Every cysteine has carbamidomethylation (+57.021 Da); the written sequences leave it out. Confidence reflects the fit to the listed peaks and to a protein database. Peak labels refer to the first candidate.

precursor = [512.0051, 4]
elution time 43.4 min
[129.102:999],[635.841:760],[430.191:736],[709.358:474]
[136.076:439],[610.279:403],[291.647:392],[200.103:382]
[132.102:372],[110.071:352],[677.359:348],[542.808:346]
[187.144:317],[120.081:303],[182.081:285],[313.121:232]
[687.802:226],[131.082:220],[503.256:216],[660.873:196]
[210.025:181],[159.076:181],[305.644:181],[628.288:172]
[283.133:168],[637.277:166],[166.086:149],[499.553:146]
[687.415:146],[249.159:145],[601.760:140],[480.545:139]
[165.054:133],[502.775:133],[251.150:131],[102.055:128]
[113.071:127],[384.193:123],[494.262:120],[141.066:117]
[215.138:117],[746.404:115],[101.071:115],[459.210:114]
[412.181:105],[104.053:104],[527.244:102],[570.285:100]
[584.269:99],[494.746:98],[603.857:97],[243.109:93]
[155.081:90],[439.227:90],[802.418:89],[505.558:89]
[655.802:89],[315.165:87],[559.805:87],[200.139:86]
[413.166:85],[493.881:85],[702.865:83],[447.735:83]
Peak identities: y1 +L (132.102), y6 (687.415), y10(2+) (542.808), y12(2+) +GE (635.841), y13(2+) +M(+15.99) (709.358), b2 +KA (200.139), b3 +D (315.165), b4 +D (430.191), b5 +P (527.244), b6 +T (628.288), y13-CH4SO(2+) (677.359), b4-H2O (412.181), b4-NH3 (413.166), b6-H2O (610.279), b6-H2O(2+) (305.644), imm Q (101.071), imm E (102.055), imm M (104.053)
Call: KADDPTM(+15.99)GEGPDKARSQLL [confident]
Mods: oxidation on M7; Chemical formula: C84H141N25O32S; Source protein: Syntaxin-binding protein 1 (STXBP1, P61764); Measured neutral mass: 2043.991 Da; Order not fixed by the main ion series: K1-A2, G8-E9, G10-K13, A14-L18

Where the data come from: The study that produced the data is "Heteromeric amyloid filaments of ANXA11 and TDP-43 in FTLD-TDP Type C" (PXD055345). In terms of species, the sample is from Homo sapiens. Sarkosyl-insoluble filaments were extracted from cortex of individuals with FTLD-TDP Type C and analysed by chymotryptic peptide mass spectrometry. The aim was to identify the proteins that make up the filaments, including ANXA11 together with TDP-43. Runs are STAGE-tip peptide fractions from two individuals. Proteins were digested with chymotrypsin. MS/MS on Q Exactive Plus, fragmentation by HCD.